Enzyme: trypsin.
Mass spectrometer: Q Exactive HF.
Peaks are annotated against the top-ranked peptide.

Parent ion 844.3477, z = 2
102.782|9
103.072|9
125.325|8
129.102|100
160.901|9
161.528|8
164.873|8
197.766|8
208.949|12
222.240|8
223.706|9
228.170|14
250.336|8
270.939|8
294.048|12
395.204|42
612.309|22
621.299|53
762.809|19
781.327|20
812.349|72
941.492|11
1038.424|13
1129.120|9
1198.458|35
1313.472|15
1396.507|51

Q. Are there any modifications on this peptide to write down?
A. Yes. Reportable: oxidation on M3, carbamidomethylation on C5 and carbamidomethylation on C8.

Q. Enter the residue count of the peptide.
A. It contains 13 residues.

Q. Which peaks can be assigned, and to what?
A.
| m/z | ion |
|---|---|
| 395.20 | y3+ |
| 621.30 | y5+ |
| 781.33 | y6+ |
| 1038.42 | y8+ |
| 1198.46 | y9+ |
| 1313.47 | y10+ |
| 228.17 | b2+ |
| 812.35 | precursor-CH4SO++ |

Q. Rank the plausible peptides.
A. VKM[Oxidation]DC[Carbamidomethyl]QEC[Carbamidomethyl]PEGYR
Certainty: 99%

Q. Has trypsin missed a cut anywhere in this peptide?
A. Number missed: 1, directly after K2.

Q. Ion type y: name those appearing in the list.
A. y3, y5, y6, y8, y9 and y10.

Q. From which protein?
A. Filamin-A (FLNA, P21333), residues 2472 to 2484.